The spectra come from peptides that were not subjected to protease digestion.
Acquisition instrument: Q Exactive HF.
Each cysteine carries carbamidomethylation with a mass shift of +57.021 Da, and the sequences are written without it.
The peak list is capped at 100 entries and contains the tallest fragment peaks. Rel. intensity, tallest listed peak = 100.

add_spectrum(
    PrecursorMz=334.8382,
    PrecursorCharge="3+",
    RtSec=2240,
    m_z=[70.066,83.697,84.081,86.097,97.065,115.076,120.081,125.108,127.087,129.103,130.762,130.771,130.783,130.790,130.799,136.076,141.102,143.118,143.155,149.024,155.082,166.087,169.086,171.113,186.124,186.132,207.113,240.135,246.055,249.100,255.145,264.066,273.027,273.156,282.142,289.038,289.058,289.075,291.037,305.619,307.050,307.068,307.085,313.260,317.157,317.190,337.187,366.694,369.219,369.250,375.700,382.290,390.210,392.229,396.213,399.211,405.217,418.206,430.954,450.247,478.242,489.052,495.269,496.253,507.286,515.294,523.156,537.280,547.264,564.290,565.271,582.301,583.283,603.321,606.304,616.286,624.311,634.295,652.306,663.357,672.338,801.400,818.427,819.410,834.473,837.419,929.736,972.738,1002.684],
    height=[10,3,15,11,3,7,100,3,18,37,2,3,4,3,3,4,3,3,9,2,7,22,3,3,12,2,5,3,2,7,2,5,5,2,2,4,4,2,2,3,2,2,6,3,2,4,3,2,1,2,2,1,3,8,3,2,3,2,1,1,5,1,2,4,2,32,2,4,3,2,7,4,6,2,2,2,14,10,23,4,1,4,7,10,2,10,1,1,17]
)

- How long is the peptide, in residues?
  Length: 9 residues.

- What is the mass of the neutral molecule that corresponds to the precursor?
  Neutral mass = 3 × (m/z − 1.00728) = 1001.493 Da.

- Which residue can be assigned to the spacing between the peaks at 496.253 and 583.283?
  The spacing comes out at 87.030. That corresponds to serine (S), residue mass 87.032.

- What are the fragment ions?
  84.081 (immonium K-NH3), 120.081 (immonium F), 166.087 (y1), 186.124 (b2), 255.145 (b3-H2O), 273.156 (b3), 366.694 (b7-H2O 2+), 375.700 (b7 2+), 418.206 (SRSS internal), 478.242 (y4-H2O), 496.253 (y4), 565.271 (y5-H2O), 583.283 (y5), 663.357 (b6), 819.410 (b8-H2O), 837.419 (b8)

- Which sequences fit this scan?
  #1 GKSFSRSSF [very strong, 99%]

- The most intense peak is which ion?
  At m/z 120.081: immonium F, corresponding to the immonium ion of phenylalanine.

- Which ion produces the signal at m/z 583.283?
  Ion y5 is the peak at m/z 583.283: the last 5 residues (SRSSF), charge 1+.